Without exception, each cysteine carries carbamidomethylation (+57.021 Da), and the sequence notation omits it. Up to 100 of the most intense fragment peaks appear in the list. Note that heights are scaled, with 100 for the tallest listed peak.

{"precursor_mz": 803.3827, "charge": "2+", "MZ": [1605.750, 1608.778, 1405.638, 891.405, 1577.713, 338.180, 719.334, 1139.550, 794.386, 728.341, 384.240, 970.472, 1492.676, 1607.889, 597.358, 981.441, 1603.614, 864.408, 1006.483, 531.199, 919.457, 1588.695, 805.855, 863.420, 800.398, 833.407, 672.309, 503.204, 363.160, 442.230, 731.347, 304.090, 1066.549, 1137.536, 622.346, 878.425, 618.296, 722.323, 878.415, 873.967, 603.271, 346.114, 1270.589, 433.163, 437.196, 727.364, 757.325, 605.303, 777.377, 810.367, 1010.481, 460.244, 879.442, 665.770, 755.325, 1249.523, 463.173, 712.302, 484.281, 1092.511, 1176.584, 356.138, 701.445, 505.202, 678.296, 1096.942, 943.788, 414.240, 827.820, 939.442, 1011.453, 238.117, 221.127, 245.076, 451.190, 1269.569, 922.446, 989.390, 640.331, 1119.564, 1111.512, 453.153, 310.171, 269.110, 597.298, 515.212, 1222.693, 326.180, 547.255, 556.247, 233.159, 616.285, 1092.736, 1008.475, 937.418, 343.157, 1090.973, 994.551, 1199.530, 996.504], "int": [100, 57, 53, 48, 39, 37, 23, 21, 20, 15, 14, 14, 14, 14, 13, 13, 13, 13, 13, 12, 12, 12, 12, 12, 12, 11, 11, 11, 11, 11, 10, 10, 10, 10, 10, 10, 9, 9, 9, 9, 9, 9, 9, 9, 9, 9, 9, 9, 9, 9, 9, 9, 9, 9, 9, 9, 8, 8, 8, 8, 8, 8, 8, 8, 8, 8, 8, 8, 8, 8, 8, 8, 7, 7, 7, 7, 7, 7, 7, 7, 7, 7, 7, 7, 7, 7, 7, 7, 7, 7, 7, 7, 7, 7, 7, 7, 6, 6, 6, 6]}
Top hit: LSHMFVYMTWYK - very strong, 99%
Cleavages seen: 9 of 11
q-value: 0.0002
Stretches of unproven order: T9-W10, Y11-K12
Peak identities: y2 = 310.17; b3 = 338.18; internal SHM = 356.14; y6-H2O 2+ = 437.20; internal SHMF = 503.20; y4 = 597.30; b5 = 616.29; y5 = 728.34; precursor-H2O 2+ = 794.39; b7 = 878.43; y6 = 891.41; b9-H2O = 1092.51; y8 = 1137.54; y10 = 1405.64; y11 = 1492.68; precursor = 1605.75

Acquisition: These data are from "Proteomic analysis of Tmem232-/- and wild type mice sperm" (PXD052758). The sample derives from Mus musculus. Recorded for this sample: material: sperm from caudal epididymis; time: 8 weeks old; multiplexed genotypes: Tmem232 knockout and wild type. Digested with trypsin. Data acquired on timsTOF Pro. Processing: isotope clusters collapsed and converted to charge 1; other peaks left as measured.